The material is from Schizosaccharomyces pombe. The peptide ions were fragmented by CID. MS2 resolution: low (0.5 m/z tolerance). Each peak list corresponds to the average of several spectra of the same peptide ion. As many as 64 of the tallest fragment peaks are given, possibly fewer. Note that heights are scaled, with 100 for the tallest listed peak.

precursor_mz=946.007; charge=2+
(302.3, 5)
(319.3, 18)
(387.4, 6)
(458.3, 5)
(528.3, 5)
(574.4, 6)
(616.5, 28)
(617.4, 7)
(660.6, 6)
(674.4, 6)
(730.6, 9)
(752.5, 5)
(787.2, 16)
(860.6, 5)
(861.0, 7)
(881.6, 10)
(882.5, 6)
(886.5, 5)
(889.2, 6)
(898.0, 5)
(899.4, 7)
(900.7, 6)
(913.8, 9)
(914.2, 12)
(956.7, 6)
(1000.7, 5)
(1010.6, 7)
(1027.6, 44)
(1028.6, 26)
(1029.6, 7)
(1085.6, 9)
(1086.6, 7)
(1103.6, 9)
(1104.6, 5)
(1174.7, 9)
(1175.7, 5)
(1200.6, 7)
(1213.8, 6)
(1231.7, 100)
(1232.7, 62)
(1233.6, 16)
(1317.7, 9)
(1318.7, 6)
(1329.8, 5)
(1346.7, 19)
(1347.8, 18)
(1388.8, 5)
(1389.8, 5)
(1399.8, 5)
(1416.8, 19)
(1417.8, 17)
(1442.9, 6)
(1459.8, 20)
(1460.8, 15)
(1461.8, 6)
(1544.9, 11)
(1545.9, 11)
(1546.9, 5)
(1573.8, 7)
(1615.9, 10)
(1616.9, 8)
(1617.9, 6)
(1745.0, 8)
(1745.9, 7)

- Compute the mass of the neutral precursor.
  Using (m/z − 1.00728) × 2, the mass is 1889.999 Da.

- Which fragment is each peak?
  y5 574.4
y9 1027.6
y10 +F 1174.7
y11 +G 1231.7
y11^2 616.5
y12 +D 1346.7
y13 +L 1459.8
y13^2 730.6
y14^2 +I 787.2
y15^2 +F 860.6
y16^2 +G 889.2
b3 +NGF 319.3
b12 1317.7
b13 +V 1416.8
b14 +Q 1544.9
b15 +A 1615.9
b16 +E 1745.0
y4-NH3 458.3
y9-NH3 1010.6
y11-H2O 1213.8
y12-NH3 1329.8
y13-NH3 1442.9
b5-NH3 528.3
b11-H2O 1200.6
b13-NH3 1399.8
a13 1388.8
y9 iso1 1028.6
y10 iso1 1175.7
y11 iso1 1232.7
b12 iso1 1318.7
y12 iso1 1347.8
b13 iso1 1417.8
y13 iso1 1460.8
b14 iso1 1545.9
b15 iso1 1616.9
b16 iso1 1745.9

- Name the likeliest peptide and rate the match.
  NGFILDGFPRTVVQAEK - near certain, 99%

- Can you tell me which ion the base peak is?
  m/z 1231.7 is y11: the last 11 residues (GFPRTVVQAEK), charge 1+.

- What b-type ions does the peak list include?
  b3, b12, b13, b14, b15 and b16.

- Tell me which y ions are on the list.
  y5, y9, y10, y11, y12, y13, y14, y15 and y16.

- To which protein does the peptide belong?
  Adenylate kinase (adk1, P33075), residues 83 to 99.